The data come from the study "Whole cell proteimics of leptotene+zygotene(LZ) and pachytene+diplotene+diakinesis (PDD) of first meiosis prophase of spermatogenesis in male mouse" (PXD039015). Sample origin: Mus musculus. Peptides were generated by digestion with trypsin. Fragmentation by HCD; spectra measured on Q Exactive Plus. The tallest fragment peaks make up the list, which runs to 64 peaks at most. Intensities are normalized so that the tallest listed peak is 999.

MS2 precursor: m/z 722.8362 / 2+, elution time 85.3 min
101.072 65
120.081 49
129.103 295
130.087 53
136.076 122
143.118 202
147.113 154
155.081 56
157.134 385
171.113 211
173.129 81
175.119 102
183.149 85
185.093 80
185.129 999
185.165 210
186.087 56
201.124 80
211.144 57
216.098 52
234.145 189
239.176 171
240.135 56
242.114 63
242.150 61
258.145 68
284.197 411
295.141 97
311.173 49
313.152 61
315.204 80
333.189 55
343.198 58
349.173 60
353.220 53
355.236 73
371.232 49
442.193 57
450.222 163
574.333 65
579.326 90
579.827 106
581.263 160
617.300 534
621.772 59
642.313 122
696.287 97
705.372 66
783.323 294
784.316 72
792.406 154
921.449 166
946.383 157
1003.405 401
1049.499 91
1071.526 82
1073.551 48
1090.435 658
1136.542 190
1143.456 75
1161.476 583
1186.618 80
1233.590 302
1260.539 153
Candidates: {"LAVASGYSDMTDSK": "99%"}
Calculated monoisotopic mass: 1443.6552 Da
Error: +1.9 ppm
Matched intensity: 61%
Backbone bonds with an ion: 12 of 13
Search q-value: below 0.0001
Protein: Probable E3 ubiquitin-protein ligase DTX2 (Dtx2, Q8R3P2)
Location: 416-429
Species: Mus musculus
Fragment annotation: y1-H2O 129.103 | y1-NH3 130.087 | immonium Y 136.076 | AV-CO internal 143.118 | y1 147.113 | a2 157.134 | AV internal 171.113 | b2 185.129 | ASG internal 216.098 | y2 234.145 | VAS-H2O internal 240.135 | AVA internal 242.150 | VAS internal 258.145 | b3 284.197 | y3 349.173 | b4 355.236 | y4 450.222 | y5 581.263 | y12-H2O++ 621.772 | y6 696.287 | y7 783.323 | y8 946.383 | y9 1003.405 | y10 1090.435 | y11-H2O 1143.456 | y11 1161.476 | y12 1260.539
Further peaks fit a co-eluting peptide: VIPSQESMQLASR, charge 2, m/z 723.38; its peaks: y1 175.119 | y3 333.189 | y5 574.333 | y6 705.372 | y7 792.406 | y8 921.449 | y10 1136.542 | y11 1233.590